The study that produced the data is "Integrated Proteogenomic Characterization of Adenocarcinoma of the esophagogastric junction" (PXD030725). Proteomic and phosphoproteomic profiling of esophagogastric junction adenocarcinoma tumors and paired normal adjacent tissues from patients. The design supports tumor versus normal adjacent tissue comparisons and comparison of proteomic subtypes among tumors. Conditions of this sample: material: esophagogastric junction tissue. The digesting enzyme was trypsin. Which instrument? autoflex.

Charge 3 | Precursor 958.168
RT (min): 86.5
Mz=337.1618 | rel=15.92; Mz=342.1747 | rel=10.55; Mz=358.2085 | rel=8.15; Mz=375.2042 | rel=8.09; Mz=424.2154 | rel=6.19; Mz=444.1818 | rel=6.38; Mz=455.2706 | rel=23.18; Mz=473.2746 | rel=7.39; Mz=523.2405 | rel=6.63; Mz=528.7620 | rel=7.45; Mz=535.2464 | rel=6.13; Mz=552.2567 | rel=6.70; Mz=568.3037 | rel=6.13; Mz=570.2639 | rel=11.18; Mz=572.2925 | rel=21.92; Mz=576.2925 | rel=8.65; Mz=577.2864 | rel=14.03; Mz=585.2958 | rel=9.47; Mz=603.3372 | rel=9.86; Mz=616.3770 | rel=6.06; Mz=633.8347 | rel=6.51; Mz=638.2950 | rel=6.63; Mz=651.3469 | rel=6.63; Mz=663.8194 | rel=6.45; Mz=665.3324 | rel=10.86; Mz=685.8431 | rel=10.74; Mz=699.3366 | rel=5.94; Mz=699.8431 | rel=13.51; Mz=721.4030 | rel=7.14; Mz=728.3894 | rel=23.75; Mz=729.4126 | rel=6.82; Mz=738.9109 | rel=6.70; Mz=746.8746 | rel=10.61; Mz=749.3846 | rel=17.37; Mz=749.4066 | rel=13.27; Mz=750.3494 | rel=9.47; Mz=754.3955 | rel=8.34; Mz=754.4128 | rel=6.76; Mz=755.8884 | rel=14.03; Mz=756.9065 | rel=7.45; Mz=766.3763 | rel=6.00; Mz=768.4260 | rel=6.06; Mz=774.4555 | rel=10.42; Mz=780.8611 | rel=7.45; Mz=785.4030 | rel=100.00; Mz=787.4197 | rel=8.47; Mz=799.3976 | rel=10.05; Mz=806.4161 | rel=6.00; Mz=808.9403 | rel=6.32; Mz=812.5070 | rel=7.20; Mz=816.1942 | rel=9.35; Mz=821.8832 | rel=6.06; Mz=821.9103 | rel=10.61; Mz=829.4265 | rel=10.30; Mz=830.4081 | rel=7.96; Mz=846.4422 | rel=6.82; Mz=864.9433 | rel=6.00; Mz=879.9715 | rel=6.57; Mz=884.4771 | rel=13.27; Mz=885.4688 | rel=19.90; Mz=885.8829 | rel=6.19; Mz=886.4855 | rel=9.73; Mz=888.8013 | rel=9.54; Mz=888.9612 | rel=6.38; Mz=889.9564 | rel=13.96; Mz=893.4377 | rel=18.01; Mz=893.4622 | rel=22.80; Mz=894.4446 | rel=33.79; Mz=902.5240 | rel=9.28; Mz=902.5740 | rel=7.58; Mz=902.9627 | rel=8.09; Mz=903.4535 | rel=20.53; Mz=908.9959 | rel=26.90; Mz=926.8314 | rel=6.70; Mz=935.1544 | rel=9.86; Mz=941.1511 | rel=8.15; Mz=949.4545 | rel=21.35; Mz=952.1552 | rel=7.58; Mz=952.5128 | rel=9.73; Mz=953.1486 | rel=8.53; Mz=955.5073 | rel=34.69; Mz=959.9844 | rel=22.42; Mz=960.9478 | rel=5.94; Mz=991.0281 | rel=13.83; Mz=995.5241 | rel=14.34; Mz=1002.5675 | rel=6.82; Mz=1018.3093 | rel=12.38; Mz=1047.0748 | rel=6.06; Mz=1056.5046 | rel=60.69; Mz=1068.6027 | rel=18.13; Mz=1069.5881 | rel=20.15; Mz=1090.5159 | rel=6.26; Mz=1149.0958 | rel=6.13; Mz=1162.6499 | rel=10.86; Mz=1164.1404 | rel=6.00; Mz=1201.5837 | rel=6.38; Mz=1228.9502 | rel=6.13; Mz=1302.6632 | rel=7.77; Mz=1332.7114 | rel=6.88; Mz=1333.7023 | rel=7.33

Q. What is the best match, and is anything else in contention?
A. AHQNTLEVYPPFLFFLAVGGVYHPR
How sure: 99%

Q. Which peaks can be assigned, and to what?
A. 337.1618 [b3] | 528.7620 [b9^2+] | 552.2567 [b5] | 572.2925 [y4] | 577.2864 [b10^2+] | 665.3324 [b6] | 699.3366 [b12^2+] | 728.3894 [y6] | 746.8746 [b13-H2O^2+] | 749.4066 [internal PPFLFF] | 755.8884 [b13^2+] | 785.4030 [y7] | 829.4265 [b14^2+] | 884.4771 [y8] | 888.8013 [y23^3+] | 893.4377 [b8] | 894.4446 [b15-NH3^2+] | 902.9627 [b15^2+] | 908.9959 [y16^2+] | 952.1552 [precursor-H2O^3+] | 952.5128 [precursor-NH3^3+] | 955.5073 [y9] | 1056.5046 [b9] | 1068.6027 [y10] | 1332.7114 [y23^2+]